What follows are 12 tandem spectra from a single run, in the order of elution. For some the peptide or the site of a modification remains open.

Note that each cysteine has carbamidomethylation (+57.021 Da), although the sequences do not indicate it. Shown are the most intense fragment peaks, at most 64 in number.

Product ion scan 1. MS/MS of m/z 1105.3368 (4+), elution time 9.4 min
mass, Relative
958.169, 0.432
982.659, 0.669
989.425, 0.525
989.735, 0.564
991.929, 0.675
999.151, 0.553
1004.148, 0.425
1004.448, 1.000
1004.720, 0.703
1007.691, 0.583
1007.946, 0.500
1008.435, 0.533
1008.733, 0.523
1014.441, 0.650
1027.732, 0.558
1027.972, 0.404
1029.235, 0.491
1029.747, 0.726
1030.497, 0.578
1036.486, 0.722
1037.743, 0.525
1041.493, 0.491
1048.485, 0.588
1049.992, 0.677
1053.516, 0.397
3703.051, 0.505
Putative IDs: no peptide assigned

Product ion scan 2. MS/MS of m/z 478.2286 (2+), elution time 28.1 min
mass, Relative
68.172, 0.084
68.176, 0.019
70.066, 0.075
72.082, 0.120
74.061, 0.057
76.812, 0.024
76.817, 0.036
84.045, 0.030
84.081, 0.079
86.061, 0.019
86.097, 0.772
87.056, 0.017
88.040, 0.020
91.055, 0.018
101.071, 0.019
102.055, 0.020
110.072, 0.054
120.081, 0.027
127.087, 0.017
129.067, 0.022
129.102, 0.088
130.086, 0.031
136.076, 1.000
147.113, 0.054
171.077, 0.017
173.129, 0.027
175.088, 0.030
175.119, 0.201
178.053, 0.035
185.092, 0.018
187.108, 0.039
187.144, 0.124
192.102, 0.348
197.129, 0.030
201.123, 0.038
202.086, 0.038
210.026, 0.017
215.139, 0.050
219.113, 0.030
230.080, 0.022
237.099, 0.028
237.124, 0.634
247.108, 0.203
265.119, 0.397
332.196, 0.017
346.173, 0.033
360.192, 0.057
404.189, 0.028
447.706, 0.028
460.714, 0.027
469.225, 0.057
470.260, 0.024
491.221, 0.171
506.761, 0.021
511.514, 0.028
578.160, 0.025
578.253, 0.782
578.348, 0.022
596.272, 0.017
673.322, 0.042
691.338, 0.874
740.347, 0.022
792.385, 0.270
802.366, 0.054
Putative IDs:
#1 YTISSNDR (confidence 95%)
Modifications: none
Precursor mass error: +2.1 ppm
Backbone bonds with an ion: 6 of 7
Marked peaks:
175.119,y(1)
404.189,y(3)
491.221,y(4)
578.253,y(5)
691.338,y(6)
346.173,y(6)++
792.385,y(7)
265.119,b(2)
673.322,y(6)-H2O
247.108,b(2)-H2O
360.192,b(3)-H2O
237.124,a(2)
469.225,parent-H2O++
173.129,internal IS-CO
187.144,internal TI-CO
197.129,internal TI-H2O
201.123,internal IS
215.139,internal TI
74.061,immonium T
86.097,immonium L/I
87.056,immonium N
88.040,immonium D
136.076,immonium Y

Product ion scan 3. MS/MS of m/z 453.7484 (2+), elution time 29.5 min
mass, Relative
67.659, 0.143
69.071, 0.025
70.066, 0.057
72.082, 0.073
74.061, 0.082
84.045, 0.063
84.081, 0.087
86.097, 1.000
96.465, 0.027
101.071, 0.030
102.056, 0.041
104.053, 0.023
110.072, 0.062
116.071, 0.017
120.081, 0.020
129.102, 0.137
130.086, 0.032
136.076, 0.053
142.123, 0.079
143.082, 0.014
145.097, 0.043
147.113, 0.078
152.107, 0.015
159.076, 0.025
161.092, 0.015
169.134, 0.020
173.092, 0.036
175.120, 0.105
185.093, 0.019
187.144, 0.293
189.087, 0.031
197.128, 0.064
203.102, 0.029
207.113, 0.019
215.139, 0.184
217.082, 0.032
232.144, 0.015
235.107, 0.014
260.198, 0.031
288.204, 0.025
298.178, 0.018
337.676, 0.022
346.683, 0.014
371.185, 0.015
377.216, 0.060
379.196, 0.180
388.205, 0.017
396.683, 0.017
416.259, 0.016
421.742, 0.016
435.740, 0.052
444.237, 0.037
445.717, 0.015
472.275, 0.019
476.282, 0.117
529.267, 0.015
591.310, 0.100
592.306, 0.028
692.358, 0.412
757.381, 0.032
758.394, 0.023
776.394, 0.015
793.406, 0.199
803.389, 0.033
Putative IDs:
#1 ITTDVTTR (confidence 95%)
Modifications: none
Precursor mass error: +0.5 ppm
Backbone bonds with an ion: 6 of 7
Marked peaks:
175.120,y(1)
377.216,y(3)
476.282,y(4)
591.310,y(5)
692.358,y(6)
346.683,y(6)++
793.406,y(7)
215.139,b(2)
337.676,y(6)-H2O++
388.205,y(7)-H2O++
197.128,b(2)-H2O
298.178,b(3)-H2O
187.144,a(2)
185.093,internal TT-H2O
189.087,internal TD-CO
203.102,internal TT
217.082,internal TD
72.082,immonium V
74.061,immonium T
86.097,immonium L/I

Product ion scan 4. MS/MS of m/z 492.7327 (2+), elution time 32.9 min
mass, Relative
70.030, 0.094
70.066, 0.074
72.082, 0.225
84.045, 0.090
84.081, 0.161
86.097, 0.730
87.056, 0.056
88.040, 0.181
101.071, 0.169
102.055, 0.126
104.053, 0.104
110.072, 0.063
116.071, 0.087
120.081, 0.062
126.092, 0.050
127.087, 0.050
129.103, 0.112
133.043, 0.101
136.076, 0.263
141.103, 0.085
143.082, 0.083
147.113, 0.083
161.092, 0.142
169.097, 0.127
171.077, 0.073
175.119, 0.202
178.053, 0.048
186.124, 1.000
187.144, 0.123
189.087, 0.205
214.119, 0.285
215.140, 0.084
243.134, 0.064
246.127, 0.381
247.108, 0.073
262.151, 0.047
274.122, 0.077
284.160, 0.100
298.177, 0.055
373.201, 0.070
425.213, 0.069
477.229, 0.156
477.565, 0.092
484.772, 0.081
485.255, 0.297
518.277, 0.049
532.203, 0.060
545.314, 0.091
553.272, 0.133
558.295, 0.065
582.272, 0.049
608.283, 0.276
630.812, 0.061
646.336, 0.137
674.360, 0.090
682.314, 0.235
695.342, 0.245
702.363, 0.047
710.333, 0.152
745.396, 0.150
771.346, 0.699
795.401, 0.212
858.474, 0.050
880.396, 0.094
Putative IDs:
#1 NVYSSMQR (confidence 30%)
Marked peaks:
175.119,y(1)
608.283,y(5)
771.346,y(6)
214.119,b(2)
87.056,a(1)
186.124,a(2)
72.082,immonium V
84.045,immonium Q-NH3
101.071,immonium Q
104.053,immonium M
136.076,immonium Y

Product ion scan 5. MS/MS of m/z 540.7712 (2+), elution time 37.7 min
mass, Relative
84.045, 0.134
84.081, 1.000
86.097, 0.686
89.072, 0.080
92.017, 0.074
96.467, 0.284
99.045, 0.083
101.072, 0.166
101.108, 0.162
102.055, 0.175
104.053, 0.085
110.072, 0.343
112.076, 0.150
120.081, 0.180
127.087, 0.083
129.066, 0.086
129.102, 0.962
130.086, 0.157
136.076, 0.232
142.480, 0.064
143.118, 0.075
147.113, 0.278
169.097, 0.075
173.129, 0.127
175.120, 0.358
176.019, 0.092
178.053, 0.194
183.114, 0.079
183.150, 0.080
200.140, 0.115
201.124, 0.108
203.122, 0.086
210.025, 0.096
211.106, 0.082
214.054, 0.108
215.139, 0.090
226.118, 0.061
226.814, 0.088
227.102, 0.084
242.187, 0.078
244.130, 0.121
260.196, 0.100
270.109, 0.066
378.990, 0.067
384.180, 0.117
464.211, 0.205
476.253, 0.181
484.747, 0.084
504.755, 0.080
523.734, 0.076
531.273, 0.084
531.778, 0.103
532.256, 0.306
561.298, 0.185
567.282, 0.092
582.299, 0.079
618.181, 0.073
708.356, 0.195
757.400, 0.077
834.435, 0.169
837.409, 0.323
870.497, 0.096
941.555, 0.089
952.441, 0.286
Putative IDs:
#1 KDEFGSIER (confidence 90%)
Modifications: none
Precursor mass error: +2.9 ppm
Backbone bonds with an ion: 5 of 8
Marked peaks:
175.120,y(1)
561.298,y(5)
708.356,y(6)
837.409,y(7)
952.441,y(8)
244.130,b(2)
226.118,b(2)-H2O
227.102,b(2)-NH3
101.108,a(1)
532.256,parent-NH3++
84.045,immonium E-H2O
84.081,immonium K-NH3
86.097,immonium L/I
102.055,immonium E
120.081,immonium F

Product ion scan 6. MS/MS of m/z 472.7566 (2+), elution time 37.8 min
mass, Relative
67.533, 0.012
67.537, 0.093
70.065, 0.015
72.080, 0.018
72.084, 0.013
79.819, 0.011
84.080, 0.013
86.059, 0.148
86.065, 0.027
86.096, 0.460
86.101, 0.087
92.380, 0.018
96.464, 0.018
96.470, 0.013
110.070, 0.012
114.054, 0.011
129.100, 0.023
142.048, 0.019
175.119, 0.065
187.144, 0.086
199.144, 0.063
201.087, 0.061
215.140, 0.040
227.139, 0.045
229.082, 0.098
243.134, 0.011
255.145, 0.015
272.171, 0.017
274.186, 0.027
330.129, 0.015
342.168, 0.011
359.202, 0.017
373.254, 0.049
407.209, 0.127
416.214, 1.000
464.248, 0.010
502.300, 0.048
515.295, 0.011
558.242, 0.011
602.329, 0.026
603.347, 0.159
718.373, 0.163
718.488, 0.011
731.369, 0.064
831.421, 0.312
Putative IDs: unknown

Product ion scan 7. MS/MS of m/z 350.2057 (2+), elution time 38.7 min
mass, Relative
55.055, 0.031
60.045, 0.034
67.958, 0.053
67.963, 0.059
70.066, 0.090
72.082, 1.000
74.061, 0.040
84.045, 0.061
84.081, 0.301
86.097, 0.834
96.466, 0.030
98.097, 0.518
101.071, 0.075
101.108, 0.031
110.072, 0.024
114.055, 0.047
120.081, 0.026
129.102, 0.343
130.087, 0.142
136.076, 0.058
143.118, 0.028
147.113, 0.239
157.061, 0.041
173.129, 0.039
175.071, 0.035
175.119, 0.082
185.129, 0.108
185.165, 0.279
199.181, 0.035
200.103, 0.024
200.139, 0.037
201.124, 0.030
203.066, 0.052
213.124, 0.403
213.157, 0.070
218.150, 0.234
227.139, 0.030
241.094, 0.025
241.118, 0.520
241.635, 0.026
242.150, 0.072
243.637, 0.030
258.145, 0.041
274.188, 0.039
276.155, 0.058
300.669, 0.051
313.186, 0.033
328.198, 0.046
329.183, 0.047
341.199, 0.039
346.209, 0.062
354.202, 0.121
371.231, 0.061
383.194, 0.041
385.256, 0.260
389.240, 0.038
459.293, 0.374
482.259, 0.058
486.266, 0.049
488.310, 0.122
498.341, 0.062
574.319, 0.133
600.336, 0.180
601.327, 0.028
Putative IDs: not identified

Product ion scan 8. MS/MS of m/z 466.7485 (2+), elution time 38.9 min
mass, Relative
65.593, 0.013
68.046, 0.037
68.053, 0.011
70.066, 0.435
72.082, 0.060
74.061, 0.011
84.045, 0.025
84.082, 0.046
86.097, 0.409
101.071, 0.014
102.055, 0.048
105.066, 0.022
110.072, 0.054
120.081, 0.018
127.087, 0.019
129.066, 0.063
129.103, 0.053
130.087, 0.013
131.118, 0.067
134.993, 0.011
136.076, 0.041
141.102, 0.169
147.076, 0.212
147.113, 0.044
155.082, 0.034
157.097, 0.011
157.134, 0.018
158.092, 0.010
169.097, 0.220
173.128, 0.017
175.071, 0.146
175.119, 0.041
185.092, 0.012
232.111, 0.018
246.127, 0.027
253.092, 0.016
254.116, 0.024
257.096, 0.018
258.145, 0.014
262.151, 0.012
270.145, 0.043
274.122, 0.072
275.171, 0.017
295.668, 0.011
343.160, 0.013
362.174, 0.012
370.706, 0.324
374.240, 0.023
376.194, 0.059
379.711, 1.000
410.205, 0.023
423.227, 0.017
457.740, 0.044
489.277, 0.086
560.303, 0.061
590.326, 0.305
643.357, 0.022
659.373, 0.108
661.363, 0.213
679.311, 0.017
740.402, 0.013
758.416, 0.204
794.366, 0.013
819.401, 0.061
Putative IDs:
#1 ICVADVQK (confidence 95%)
Modifications: only the fixed ones
Precursor mass error: +2.9 ppm
Backbone bonds with an ion: 6 of 7
Marked peaks:
147.113,y(1)
275.171,y(2)
374.240,y(3)
560.303,y(5)
659.373,y(6)
819.401,y(7)
410.205,y(7)++
274.122,b(2)
129.103,y(1)-H2O
130.087,y(1)-NH3
258.145,y(2)-NH3
246.127,a(2)
457.740,parent-H2O++
72.082,immonium V
84.045,immonium Q-NH3
84.082,immonium K-NH3
86.097,immonium L/I
101.071,immonium Q

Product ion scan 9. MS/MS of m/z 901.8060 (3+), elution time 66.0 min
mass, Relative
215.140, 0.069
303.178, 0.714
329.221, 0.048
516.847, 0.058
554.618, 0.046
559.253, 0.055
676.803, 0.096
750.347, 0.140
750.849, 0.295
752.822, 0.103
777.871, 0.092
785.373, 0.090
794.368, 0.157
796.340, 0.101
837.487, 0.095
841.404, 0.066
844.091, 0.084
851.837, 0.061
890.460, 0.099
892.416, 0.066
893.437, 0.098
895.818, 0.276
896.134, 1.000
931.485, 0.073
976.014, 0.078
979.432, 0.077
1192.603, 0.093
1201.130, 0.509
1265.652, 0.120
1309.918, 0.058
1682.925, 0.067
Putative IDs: no confident match

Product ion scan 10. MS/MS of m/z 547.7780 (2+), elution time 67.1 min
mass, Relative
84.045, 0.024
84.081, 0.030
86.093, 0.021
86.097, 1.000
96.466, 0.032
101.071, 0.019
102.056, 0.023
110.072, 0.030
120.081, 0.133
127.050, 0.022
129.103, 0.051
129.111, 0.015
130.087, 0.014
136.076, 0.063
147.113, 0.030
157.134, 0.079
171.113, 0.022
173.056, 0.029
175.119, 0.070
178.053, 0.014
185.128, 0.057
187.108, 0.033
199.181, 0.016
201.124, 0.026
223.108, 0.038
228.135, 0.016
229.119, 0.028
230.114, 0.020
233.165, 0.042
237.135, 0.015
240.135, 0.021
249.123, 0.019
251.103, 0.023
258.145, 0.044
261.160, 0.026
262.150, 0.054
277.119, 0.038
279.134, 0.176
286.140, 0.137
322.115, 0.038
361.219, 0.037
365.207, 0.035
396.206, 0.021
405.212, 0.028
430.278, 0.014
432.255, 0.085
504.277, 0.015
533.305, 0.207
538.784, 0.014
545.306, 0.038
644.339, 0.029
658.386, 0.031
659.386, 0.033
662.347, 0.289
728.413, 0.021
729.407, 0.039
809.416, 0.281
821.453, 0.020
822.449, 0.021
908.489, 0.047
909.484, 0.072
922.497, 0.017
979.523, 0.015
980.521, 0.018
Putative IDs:
#1 GDIFETAVSR (confidence 99%)
Modifications: none
Precursor mass error: +1.0 ppm
Backbone bonds with an ion: 8 of 9
Marked peaks:
175.119,y(1)
262.150,y(2)
361.219,y(3)
432.255,y(4)
533.305,y(5)
662.347,y(6)
809.416,y(7)
405.212,y(7)++
922.497,y(8)
173.056,b(2)
286.140,b(3)
644.339,y(6)-H2O
396.206,y(7)-H2O++
258.145,a(3)
171.113,internal AV
187.108,internal VS
201.124,internal DI-CO
229.119,internal DI
233.165,internal IF-CO
249.123,internal FE-CO
261.160,internal IF
277.119,internal FE
84.045,immonium E-H2O
86.097,immonium L/I
102.056,immonium E
120.081,immonium F

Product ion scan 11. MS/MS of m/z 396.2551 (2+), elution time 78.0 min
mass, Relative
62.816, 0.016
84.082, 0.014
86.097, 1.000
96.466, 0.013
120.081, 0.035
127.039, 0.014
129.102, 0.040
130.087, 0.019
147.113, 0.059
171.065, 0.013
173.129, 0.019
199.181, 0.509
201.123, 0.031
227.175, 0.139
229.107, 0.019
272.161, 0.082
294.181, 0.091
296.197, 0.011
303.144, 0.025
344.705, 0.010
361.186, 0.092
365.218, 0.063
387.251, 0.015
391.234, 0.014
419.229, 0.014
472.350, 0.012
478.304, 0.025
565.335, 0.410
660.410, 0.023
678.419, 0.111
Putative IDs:
#1 LLSLAFK (confidence 99%)
Modifications: none
Precursor mass error: +0.5 ppm
Backbone bonds with an ion: 6 of 6
Marked peaks:
147.113,y(1)
294.181,y(2)
365.218,y(3)
478.304,y(4)
565.335,y(5)
678.419,y(6)
227.175,b(2)
129.102,y(1)-H2O
130.087,y(1)-NH3
660.410,y(6)-H2O
296.197,b(3)-H2O
199.181,a(2)
387.251,parent-H2O++
173.129,internal LS-CO
201.123,internal LS
272.161,internal SLA
419.229,internal SLAF
84.082,immonium K-NH3
86.097,immonium L/I
120.081,immonium F

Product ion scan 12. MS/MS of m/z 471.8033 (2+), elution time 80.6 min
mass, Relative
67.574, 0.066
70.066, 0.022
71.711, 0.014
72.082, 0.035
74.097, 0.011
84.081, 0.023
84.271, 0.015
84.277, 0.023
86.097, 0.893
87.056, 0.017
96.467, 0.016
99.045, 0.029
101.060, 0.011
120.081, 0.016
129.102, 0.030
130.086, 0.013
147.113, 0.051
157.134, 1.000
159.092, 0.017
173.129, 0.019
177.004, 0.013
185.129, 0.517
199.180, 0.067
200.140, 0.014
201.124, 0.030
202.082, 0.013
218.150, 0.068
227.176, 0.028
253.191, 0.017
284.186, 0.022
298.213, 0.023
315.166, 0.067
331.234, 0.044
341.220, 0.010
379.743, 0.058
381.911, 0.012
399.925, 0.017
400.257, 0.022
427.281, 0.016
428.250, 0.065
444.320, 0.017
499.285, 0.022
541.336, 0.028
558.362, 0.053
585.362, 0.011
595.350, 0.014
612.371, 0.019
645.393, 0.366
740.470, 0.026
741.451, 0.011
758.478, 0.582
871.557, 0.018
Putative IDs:
#1 ALLSNLLAK (confidence 99%)
Modifications: none
Precursor mass error: +1.1 ppm
Backbone bonds with an ion: 8 of 8
Marked peaks:
147.113,y(1)
218.150,y(2)
331.234,y(3)
444.320,y(4)
558.362,y(5)
645.393,y(6)
758.478,y(7)
379.743,y(7)++
871.557,y(8)
185.129,b(2)
298.213,b(3)
499.285,b(5)
612.371,b(6)
129.102,y(1)-H2O
130.086,y(1)-NH3
200.140,y(2)-H2O
201.124,y(2)-NH3
541.336,y(5)-NH3
740.470,y(7)-H2O
741.451,y(7)-NH3
427.281,y(8)-H2O++
595.350,b(6)-NH3
157.134,a(2)
199.180,internal LL-CO
202.082,internal SN
227.176,internal LL
315.166,internal LSN
341.220,internal NLL
428.250,internal LLSN
84.081,immonium K-NH3
86.097,immonium L/I
87.056,immonium N

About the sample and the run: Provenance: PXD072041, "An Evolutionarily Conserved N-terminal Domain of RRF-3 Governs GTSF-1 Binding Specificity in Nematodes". Organisms in this study: Caenorhabditis briggsae and Pristionchus pacificus. Sample details: material: whole animals (gravid adults); genotype: wild type; treatment: IgG control (rabbit IgG); time: adult; extract: immunoprecipitation. Digestion: trypsin. Which instrument and fragmentation? Q Exactive Plus and HCD.